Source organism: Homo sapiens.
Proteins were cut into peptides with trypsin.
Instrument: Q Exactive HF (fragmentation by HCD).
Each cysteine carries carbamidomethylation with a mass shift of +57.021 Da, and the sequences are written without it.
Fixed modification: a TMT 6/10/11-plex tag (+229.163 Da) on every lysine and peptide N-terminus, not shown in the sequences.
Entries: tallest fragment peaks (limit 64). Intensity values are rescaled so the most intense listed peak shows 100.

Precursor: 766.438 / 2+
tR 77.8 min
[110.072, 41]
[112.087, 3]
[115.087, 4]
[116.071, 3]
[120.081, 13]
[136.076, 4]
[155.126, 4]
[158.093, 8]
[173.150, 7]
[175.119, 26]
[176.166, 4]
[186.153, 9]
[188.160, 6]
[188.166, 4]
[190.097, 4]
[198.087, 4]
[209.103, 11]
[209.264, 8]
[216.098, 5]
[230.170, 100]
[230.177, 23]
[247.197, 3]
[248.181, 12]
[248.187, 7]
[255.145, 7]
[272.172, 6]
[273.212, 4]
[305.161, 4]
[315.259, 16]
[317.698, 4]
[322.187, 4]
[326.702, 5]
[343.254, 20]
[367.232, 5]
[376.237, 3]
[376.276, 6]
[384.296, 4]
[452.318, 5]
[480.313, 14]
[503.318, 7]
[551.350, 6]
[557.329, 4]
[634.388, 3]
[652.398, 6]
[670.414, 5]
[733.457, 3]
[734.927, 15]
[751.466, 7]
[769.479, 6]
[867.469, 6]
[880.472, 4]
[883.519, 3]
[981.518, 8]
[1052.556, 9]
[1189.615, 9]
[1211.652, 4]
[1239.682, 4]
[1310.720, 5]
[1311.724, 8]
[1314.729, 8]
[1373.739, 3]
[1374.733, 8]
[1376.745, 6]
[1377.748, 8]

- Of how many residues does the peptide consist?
  11 residues long.

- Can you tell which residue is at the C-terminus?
  Arginine, written R.

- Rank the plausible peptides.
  {"LHATVMNTLFR": "very strong, 99%"}

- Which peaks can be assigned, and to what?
  175.12 = y1 | 322.19 = y2 | 880.47 = y7 | 981.52 = y8 | 1052.56 = y9 | 1189.62 = y10 | 343.25 = b1 | 480.31 = b2 | 551.35 = b3 | 652.40 = b4 | 751.47 = b5 | 376.24 = b5++ | 158.09 = y1-NH3 | 305.16 = y2-NH3 | 634.39 = b4-H2O | 733.46 = b5-H2O | 367.23 = b5-H2O++ | 315.26 = a1 | 452.32 = a2 | 110.07 = imm(H) | 112.09 = imm(R-NH3) | 120.08 = imm(F) | 230.17 = intact tag

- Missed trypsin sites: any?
  No, none.

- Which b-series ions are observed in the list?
  b1, b2, b3, b4 and b5.

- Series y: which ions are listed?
  y1, y2, y7, y8, y9 and y10.